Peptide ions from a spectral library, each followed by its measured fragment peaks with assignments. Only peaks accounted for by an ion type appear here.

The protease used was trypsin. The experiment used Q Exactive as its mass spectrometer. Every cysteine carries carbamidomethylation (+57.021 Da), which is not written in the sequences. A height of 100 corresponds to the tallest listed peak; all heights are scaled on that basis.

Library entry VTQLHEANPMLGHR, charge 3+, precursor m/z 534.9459
(101.070 15) = Q immonium
(104.053 5) = M immonium
(110.072 100) = H immonium
(158.092 9) = y1-NH3
(173.129 15) = a2
(175.120 44) = y1
(183.113 8) = b2-H2O
(201.106 10) = int(PM-CO)
(201.124 9) = b2
(229.102 5) = int(PM)
(230.114 9) = int(TQ)
(251.150 14) = int(LH)
(267.108 9) = int(HE)
(295.151 6) = y2-NH3
(311.172 4) = b3-H2O
(369.201 35) = y3
(465.255 5) = y4-NH3
(482.284 61) = y4
(613.328 22) = y5
(693.336 5) = y12-NH3++
(708.359 7) = b6
(710.379 40) = y6
(779.402 7) = b7
(893.449 45) = b8
(895.454 7) = y8
How sure: 0.99

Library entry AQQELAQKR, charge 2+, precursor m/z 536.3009
(101.071 22) = Q immonium
(175.119 45) = y1
(183.077 37) = b2-NH3
(200.104 43) = b2
(257.125 5) = int(QQ)
(257.162 4) = int(QK)
(258.109 8) = int(QE)
(303.214 16) = y2
(431.272 12) = y3
(502.312 42) = y4
(615.394 62) = y5
(727.413 5) = y6-NH3
(744.440 59) = y6
(854.482 20) = y7-H2O
(855.469 26) = y7-NH3
(872.496 100) = y7
(982.544 34) = y8-H2O
How sure: 0.99